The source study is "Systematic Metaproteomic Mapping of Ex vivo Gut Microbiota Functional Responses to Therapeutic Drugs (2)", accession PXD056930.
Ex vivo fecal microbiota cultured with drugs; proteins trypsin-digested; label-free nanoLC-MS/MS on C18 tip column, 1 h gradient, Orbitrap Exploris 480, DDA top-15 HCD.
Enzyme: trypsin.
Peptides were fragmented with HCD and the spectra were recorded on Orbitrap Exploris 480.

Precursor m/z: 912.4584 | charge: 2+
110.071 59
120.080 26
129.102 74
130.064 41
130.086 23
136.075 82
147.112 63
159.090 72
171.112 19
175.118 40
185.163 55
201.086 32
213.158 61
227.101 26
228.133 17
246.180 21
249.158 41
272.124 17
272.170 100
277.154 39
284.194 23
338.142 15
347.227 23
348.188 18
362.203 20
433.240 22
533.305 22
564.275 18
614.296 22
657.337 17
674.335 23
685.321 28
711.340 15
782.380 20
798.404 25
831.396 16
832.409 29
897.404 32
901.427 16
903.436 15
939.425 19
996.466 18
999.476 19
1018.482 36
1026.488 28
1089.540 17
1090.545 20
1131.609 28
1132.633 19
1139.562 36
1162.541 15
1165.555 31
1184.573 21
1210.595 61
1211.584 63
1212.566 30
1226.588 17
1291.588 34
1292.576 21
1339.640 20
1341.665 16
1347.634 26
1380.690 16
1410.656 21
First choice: YLAEHALSNYEWTVK
Conf.: 90%
Lower-ranked matches: none
Mods: none
Theoretical neutral mass: 1822.8890 Da
Precursor mass error: +7.3 ppm
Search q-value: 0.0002
Measured neutral mass: 1822.902 Da
Fragment annotation: 110.07 = immonium H, 129.10 = y1-H2O+, 130.09 = y1-NH3+, 136.08 = immonium Y, 147.11 = y1+, 159.09 = immonium W, 246.18 = y2+, 249.16 = a2+, 277.15 = b2+, 338.14 = internal-AEH, 347.23 = y3+, 348.19 = b3+, 533.31 = y4+, 614.30 = b5+, 674.34 = y11++, 685.32 = b6+, 798.40 = b7+, 903.44 = prec-H2O++, 999.48 = b9+, 1026.49 = y8+, 1139.56 = y9+, 1162.54 = b10+, 1210.60 = y10+, 1291.59 = b11+, 1347.63 = y11+